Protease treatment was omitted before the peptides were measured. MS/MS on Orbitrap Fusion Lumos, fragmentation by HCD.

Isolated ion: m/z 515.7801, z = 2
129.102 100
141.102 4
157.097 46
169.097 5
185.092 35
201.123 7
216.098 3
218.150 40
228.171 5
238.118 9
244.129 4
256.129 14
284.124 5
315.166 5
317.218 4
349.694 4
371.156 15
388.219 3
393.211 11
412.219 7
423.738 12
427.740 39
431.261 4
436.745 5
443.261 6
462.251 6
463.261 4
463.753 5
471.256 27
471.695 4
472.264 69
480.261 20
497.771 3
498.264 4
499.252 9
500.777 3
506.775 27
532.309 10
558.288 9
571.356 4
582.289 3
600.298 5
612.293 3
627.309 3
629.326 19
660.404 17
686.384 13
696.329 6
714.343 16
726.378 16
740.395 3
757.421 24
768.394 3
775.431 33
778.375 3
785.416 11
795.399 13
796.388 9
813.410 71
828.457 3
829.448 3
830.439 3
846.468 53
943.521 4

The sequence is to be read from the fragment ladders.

The uncharged mass of the precursor at m/z 515.7801 (2+) is 1029.546 Da.

Beginning at water plus a proton (19.018), read the y ions from the C-terminus:
y2 218.150: +199.132 = perhaps A + K (order unknown)
y3 317.218: +99.068 = V
y4 431.261: +114.043 = N
y5 532.309: +101.048 = T
y6 660.404: +128.095 = K
y7 775.431: +115.027 = D
y8 846.468: +71.037 = A
y9 943.521: +97.053 = P
From the end of the y ladder to the whole peptide (MH+): 87.03 = S

Reading from the N-terminal end, the b series starts at a proton (1.007):
b2 185.092: +184.085 = perhaps P + S (order unknown)
b3 256.129: +71.037 = A
b4 371.156: +115.027 = D
b5 499.252: +128.096 = K
b6 600.298: +101.046 = T
b7 714.343: +114.045 = N
b8 813.410: +99.067 = V
How far from the last b ion to MH+ minus water? 199.13 = perhaps A + K (order unknown)

What the steps support is SPADKTNV[gap 199.132]; they leave the rest open.

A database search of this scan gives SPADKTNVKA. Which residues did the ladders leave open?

The gap of 199.132 is KA, calculated 199.132.
Calculated mass 1029.545 Da; observed 1029.546 Da.

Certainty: 99%
Fragment ions:
141.10  internal PA-CO
157.10  a2+
169.10  internal PA
185.09  b2+
201.12  y2-NH3+
216.10  internal TN
218.15  y2+
228.17  internal VK
238.12  b3-H2O+
244.13  internal DK
256.13  b3+
284.12  internal PAD
315.17  internal ADK
317.22  y3+
371.16  b4+
388.22  y7++
412.22  internal PADK
423.74  y8++
431.26  y4+
443.26  internal KTNV
462.25  b9-H2O++
463.26  y9-H2O++
463.75  y9-NH3++
471.26  b9++
472.26  y9++
499.25  b5+
506.78  precursor-H2O++
532.31  y5+
582.29  b6-H2O+
600.30  b6+
627.31  internal PADKTN
660.40  y6+
696.33  b7-H2O+
714.34  b7+
757.42  y7-H2O+
775.43  y7+
785.42  a8+
795.40  b8-H2O+
796.39  b8-NH3+
813.41  b8+
828.46  y8-H2O+
829.45  y8-NH3+
846.47  y8+
943.52  y9+